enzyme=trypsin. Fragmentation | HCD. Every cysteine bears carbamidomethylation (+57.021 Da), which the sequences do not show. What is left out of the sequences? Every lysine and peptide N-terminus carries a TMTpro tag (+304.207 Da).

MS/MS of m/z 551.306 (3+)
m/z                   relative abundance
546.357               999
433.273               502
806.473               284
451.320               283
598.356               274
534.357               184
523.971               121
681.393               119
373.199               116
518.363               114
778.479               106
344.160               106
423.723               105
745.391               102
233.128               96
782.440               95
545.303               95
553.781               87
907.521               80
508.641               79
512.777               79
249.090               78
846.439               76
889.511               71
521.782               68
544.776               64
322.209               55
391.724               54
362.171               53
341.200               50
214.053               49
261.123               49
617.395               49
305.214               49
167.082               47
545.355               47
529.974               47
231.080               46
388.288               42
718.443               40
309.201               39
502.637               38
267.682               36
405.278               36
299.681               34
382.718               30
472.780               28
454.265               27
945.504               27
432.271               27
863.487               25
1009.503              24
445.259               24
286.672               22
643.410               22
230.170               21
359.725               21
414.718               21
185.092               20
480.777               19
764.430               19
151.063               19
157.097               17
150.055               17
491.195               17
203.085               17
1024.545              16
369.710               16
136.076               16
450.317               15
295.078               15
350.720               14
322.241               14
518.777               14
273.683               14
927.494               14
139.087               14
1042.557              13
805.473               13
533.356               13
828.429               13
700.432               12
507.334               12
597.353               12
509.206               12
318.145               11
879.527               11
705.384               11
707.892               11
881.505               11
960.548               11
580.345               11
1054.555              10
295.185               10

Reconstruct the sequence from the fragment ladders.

Precursor record: m/z 551.306 | charge 3+ | neutral mass 1650.896 Da.

The y ions, taken from the C-terminus, build up from water plus a proton (19.018):
y1 451.320: +432.302 = K(+304.21)
y2 598.356: +147.036 = M(+15.99)
y3 745.391: +147.035 = M(+15.99)
y4 846.439: +101.048 = T
y5 1009.503: +163.064 = Y
Difference between MH+ and the last y ion: 642.40 = a stretch of undetermined residues

b-ion series, N-terminus onward, starting at 1.007 (a proton):
b1 433.273: +432.266 = Q with the terminal +304.21
b2 546.357: +113.084 = L/I
b3 643.410: +97.053 = P
b4 806.473: +163.063 = Y
b5 907.521: +101.048 = T
b6 1054.555: +147.034 = M(+15.99)
The gap from the last b ion to the whole peptide (MH+, less water) is 579.34, which corresponds to a gap that fits K(+304.21) + M(+15.99) (order open)

Calculated mass 1650.897 Da; matched peptide QIPYTM[Oxidation]M[Oxidation]K. The mass differences alone cannot distinguish L from I.

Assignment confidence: firm, 99%
Fragment annotation: b2 = 546.357; b1 = 433.273; b4 = 806.473; y1 = 451.320; y2 = 598.356; y2-CH4SO = 534.357; y3-CH4SO = 681.393; y3++ = 373.199; a2 = 518.363; a4 = 778.479; internal PYT-H2O = 344.160; y4++ = 423.723; y3 = 745.391; internal PY-CO = 233.128; y4-CH4SO = 782.440; precursor-H2O+++ = 545.303; y6++ = 553.781; b5 = 907.521; internal TM[Oxidation] = 249.090; y4 = 846.439; b5-H2O = 889.511; y6-CH4SO++ = 521.782; y6-H2O++ = 544.776; y4-CH4SO++ = 391.724; internal PYT = 362.171; y3-CH4SO++ = 341.200; internal PY = 261.123; whole tag = 305.214; precursor-CH4SO+++ = 529.974; internal TM[Oxidation]-H2O = 231.080; y2-CH4SO++ = 267.682; a1 = 405.278; y2++ = 299.681; y5-CH4SO = 945.504; y5 = 1009.503; b3 = 643.410; y4-H2O++ = 414.718; immonium Y = 136.076; internal M[Oxidation]M[Oxidation] = 295.078; y6-CH4SO = 1042.557; y4-H2O = 828.429; internal PYTM[Oxidation] = 509.206; a5 = 879.527; y2-H2O = 580.345; b6 = 1054.555